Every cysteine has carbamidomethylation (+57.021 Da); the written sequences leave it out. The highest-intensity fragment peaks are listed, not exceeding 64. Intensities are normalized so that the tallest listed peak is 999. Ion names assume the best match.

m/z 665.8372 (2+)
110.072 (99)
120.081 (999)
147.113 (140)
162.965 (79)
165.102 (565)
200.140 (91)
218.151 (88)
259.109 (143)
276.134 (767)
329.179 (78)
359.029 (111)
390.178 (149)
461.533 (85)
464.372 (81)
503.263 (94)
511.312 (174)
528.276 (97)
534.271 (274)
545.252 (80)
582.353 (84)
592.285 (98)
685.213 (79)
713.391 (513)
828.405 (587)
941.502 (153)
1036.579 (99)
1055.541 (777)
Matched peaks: 120.08: immonium F; 1055.54: y9; 276.13: b2; 713.39: y6; 511.31: y4; 941.50: y8; 390.18: b3; 259.11: b2-NH3; 147.11: y1; 110.07: immonium H; 528.28: y9++; 503.26: b4; 200.14: y2-H2O; 218.15: y2; 582.35: y5
Peptide call: FQNLDMAHRAK
Estimated probability: 99%
Modified residues: none
Error: -1.0 ppm
Matched intensity: 66%
Bond coverage: 8 of 10
Protein match: Putative RNA-binding protein 15B (RBM15B, Q8NDT2)
Protein positions: 384-394
Order not shown by the fragments: F1-Q2, H8-R9

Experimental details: Material from Homo sapiens was analysed. Sample details: strain: U2OS; extract: His10-SUMO-2 conjugate purification (denaturing). Proteins were subjected to digestion with trypsin. The fragments were produced by HCD.